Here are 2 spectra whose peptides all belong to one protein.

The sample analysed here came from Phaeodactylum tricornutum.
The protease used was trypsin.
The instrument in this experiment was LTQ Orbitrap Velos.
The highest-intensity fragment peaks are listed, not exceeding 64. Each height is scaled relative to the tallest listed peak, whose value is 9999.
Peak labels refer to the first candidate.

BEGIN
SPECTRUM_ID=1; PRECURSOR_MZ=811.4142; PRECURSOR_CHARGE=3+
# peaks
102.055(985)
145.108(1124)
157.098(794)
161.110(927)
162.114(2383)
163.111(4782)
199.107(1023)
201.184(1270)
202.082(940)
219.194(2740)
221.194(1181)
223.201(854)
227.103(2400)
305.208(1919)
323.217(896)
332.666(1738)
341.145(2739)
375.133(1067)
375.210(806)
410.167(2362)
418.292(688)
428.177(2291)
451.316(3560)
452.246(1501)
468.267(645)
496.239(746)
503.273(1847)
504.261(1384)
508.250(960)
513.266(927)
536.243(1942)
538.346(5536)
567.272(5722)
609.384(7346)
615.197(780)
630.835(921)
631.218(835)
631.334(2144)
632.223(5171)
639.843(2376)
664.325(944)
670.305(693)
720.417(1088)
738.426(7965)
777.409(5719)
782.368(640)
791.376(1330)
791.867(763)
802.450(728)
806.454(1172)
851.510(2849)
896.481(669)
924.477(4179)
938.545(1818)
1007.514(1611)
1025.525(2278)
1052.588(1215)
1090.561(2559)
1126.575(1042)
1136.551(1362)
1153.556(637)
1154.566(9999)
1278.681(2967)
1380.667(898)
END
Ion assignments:
102.06 → immonium E
199.11 → EP-CO internal
202.08 → NS internal
227.10 → EP internal
341.15 → PEN internal
428.18 → PENS internal
451.32 → y1+
452.25 → b1+
503.27 → b2-CH4SO+
538.35 → y2+
567.27 → b2+
609.38 → y3+
630.84 → y9-H2O++
631.33 → y9-NH3++
639.84 → y9++
664.33 → b3+
670.31 → PENSLE internal
720.42 → y4-H2O+
738.43 → y4+
777.41 → b4+
851.51 → y5+
896.48 → a5+
924.48 → b5+
938.55 → y6+
1007.51 → b6-H2O+
1025.53 → b6+
1052.59 → y7+
1090.56 → b7-CH4SO+
1126.58 → a7+
1136.55 → b7-H2O+
1154.57 → b7+
1278.68 → y9+
1380.67 → b9+
Candidates, best first:
#1 [iTRAQ8plex]-M[Oxidation]DPLFTEPENSLEASK[iTRAQ8plex] | secure

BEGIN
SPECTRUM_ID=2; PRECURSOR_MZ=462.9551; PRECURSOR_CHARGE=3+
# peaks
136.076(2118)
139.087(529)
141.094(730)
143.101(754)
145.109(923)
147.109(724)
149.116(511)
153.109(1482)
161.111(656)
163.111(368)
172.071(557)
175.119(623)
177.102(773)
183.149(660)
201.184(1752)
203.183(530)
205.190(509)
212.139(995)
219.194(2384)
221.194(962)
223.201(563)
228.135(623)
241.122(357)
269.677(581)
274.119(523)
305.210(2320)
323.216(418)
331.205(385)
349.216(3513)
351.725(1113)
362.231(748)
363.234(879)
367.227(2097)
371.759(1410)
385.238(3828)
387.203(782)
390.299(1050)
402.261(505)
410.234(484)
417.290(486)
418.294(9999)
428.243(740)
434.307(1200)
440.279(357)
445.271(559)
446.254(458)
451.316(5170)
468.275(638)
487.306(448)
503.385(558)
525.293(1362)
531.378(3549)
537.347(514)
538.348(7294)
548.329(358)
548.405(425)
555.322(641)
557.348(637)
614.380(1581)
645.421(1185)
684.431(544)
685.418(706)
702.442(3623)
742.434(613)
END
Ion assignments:
172.07 → NG internal
228.14 → LN internal
269.68 → y2++
305.21 → intact tag
390.30 → a1+
418.29 → b1+
451.32 → y1+
503.39 → a2+
531.38 → b2+
538.35 → y2+
645.42 → b3+
684.43 → b4-H2O+
685.42 → y3+
702.44 → b4+
742.43 → y4+
Candidates, best first:
#1 [iTRAQ8plex]-LLNGFSK[iTRAQ8plex] | secure

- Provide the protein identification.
  Exocyst complex component Sec10-like alpha-helical bundle domain-containing protein (PHATRDRAFT_48959, B7G909).